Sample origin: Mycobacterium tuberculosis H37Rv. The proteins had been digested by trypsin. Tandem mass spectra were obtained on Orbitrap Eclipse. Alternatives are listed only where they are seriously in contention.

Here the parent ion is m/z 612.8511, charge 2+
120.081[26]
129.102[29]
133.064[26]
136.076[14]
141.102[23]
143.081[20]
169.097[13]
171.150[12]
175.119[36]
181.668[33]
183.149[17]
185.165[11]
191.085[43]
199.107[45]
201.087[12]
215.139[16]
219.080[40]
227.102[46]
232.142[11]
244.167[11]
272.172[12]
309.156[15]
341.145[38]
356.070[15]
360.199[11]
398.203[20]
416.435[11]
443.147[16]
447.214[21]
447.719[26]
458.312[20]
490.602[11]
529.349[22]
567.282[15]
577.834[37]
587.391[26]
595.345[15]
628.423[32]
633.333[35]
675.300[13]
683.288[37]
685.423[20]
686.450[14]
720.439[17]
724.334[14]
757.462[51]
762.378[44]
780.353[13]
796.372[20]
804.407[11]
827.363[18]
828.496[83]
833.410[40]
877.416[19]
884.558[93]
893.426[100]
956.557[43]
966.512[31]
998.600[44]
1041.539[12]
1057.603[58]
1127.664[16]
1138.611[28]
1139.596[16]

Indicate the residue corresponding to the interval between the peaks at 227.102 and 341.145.
The observed gap, 114.043, agrees with the residue mass of asparagine (N), 114.043.

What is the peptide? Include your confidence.
PENPTVVLTVR
Confidence: confident
Other candidates: none

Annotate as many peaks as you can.
175.119 → y1
199.107 → a2
227.102 → b2
341.145 → b3
587.391 → y5
686.450 → y6
884.558 → y8
998.600 → y9

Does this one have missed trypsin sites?
No.

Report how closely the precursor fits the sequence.
Calc. m/z 612.8510, error +0.2 ppm.

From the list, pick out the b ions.
b2 and b3.